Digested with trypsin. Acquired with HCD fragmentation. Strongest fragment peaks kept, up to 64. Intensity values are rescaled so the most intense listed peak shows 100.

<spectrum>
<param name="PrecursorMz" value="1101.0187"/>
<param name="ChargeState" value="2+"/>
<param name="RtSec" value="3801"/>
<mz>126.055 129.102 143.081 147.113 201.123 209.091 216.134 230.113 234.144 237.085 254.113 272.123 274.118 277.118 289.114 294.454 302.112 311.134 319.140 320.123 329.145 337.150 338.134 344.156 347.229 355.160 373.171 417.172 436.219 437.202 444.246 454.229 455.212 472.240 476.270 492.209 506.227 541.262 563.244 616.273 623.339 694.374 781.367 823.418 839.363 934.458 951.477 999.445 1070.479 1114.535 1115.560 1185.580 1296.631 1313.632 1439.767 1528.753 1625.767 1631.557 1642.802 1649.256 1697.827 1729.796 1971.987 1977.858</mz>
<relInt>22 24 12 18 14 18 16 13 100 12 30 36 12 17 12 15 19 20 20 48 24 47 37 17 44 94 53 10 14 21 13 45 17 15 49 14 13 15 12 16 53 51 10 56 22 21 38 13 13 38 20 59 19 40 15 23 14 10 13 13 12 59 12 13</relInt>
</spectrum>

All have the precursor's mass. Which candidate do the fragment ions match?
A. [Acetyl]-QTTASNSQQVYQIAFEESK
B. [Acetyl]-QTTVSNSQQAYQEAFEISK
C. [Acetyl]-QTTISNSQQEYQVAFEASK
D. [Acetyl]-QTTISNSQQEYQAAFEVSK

(B)
b and y ions that find a matching peak: 7 for A, 15 for B, 4 for C and 4 for D.

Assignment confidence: 99%
Fragment annotation: y1 (147.113) | y2 (234.144) | y3 (347.229) | y4 (476.270) | y5 (623.339) | y6 (694.374) | y7 (823.418) | y8 (951.477) | y9 (1114.535) | y10 (1185.580) | y11 (1313.632) | y15 (1729.796) | b2 (272.123) | b3 (373.171) | b4 (472.240) | y1-H2O (129.102) | y2-H2O (216.134) | y8-NH3 (934.458) | b2-H2O (254.113) | b3-H2O (355.160) | b4-H2O (454.229) | b4-NH3 (455.212) | b5-H2O (541.262) | b10-NH3 (1070.479) | a1 (143.081) | a4 (444.246) | int TV (201.123) | int FE (277.118) | int SNS (289.114) | int QEA-H2O (311.134) | int QEA (329.145) | int SQQ (344.156) | int SNSQ (417.172) | int AYQE (492.209)